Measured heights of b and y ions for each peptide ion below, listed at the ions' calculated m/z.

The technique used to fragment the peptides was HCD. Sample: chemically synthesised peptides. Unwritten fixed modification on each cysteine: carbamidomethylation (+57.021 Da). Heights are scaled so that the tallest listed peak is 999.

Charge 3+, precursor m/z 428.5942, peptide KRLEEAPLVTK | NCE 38
(147.113 639) [y1]
(199.647 8) [b3^2]
(248.160 999) [y2]
(264.169 43) [b4^2]
(279.186 314) [y5^2]
(285.203 84) [b2]
(328.690 58) [b5^2]
(347.229 546) [y3]
(364.208 90) [b6^2]
(398.287 38) [b3]
(412.735 315) [b7^2]
(460.313 369) [y4]
(469.277 29) [b8^2]
(500.290 27) [y9^2]
(527.330 250) [b4]
(557.366 391) [y5]
(578.340 12) [y10^2]
(656.373 448) [b5]
(727.410 327) [b6]
(757.445 23) [y7]
(824.462 16) [b7]
(886.488 8) [y8]
(937.547 89) [b8]

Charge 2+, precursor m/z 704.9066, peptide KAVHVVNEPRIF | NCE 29
(166.086 27) [y1]
(200.139 72) [b2]
(299.208 251) [b3]
(435.271 19) [y3]
(436.267 418) [b4]
(532.324 999) [y4]
(535.335 452) [b5]
(555.806 748) [y9^2]
(565.825 139) [b10^2]
(605.341 323) [y10^2]
(622.367 105) [b11^2]
(634.404 174) [b6]
(640.859 229) [y11^2]
(661.367 99) [y5]
(748.446 69) [b7]
(775.410 385) [y6]
(874.478 992) [y7]
(877.489 369) [b8]
(973.547 786) [y8]
(974.542 200) [b9]
(1110.605 451) [y9]
(1209.674 54) [y10]
(1280.711 45) [y11]

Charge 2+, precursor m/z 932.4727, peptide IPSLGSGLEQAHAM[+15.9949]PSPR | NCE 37
(175.119 462) [y1]
(211.144 350) [b2]
(272.172 388) [y2]
(298.176 720) [b3]
(456.257 999) [y4]
(603.292 188) [y5]
(612.335 243) [b7]
(674.329 276) [y6]
(811.388 215) [y7]
(875.931 159) [y17^2]
(882.425 254) [y8]
(1010.484 165) [y9]
(1139.526 237) [y10]
(1309.632 147) [y12]
(1453.685 182) [y14]

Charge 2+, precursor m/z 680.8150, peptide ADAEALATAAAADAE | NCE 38
(148.060 999) [y1]
(187.071 539) [b2]
(219.098 544) [y2]
(258.108 638) [b3]
(334.124 67) [y3]
(387.151 395) [b4]
(405.162 24) [y4]
(458.188 293) [b5]
(476.199 21) [y5]
(571.272 171) [b6]
(642.309 108) [b7]
(743.357 46) [b8]
(814.394 57) [b9]
(885.431 50) [b10]

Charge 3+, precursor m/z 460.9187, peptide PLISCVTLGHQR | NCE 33
(175.119 230) [y1]
(211.144 534) [b2]
(220.622 81) [y3^2]
(249.133 104) [y4^2]
(303.178 163) [y2]
(305.675 77) [y5^2]
(324.228 110) [b3]
(356.198 102) [y6^2]
(405.733 39) [y7^2]
(411.260 86) [b4]
(440.236 167) [y3]
(485.748 149) [y8^2]
(497.258 999) [y4]
(529.264 390) [y9^2]
(571.291 192) [b5]
(585.806 237) [y10^2]
(610.342 619) [y5]
(642.348 96) [y11^2]
(670.359 75) [b6]
(711.390 855) [y6]
(771.407 26) [b7]
(810.458 227) [y7]
(970.489 111) [y8]
(1057.521 206) [y9]